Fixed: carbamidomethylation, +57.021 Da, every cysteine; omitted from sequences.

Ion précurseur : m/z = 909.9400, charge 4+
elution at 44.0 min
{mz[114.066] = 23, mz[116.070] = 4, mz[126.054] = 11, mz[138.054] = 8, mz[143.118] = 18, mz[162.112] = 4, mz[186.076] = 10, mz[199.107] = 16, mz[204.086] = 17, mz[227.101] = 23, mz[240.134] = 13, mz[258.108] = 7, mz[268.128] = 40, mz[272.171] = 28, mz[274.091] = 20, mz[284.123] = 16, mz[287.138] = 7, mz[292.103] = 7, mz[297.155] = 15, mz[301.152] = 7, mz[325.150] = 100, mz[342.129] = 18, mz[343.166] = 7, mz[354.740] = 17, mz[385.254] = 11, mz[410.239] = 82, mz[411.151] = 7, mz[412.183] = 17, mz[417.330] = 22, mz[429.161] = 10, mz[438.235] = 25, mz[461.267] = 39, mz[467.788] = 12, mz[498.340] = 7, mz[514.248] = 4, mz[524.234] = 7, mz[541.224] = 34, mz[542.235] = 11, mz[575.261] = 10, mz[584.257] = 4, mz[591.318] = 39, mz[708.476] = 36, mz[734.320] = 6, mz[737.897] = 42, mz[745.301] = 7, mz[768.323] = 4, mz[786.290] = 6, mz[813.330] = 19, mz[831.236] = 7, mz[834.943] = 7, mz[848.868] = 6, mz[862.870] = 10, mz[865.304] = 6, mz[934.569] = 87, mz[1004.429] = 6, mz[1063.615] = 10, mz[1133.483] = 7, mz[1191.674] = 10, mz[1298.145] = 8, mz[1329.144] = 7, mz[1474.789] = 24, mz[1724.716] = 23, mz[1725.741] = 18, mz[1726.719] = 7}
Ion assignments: y(2) (272.171), y(3) (385.254), y(4) (498.340), y(6) (708.476), y(6)^2 (354.740), y(8) (934.569), y(8)^2 (467.788), y(9) (1063.615), y(10) (1191.674), y(13) (1474.789), y(13)^2 (737.897), b(3)-NH3 (268.128), b(4)-NH3 (325.150), b(5)-NH3 (438.235), int(PGE) (284.123), int(PED) (342.129), int(PGEQ) (412.183), int(PEDS) (429.161), int(PGEQE) (541.224)
Candidate sequences:
1. QGVGIPEDSIFTMADRGECVPGEQEPEPILIPR	0.90
Modifications: only the fixed ones; Theoretical neutral mass: 3635.7600 Da; Precursor mass error: -8.0 ppm; Intensity explained: 48%; From protein: Protein AMBP (AMBP, P02760); Measured neutral mass: 3635.731 Da; Order not fixed by the main ion series: Q1-V20, P21-E23, P26-E27, P28-I29, P32-R33

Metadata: Organism(s): Homo sapiens. Recorded for this sample: material: urine; clinical group: healthy; extract: endogenous peptide fraction (ultrafiltrate); fraction: fraction 6; method: LC-MS/MS, Q Exactive. Acquired with HCD fragmentation.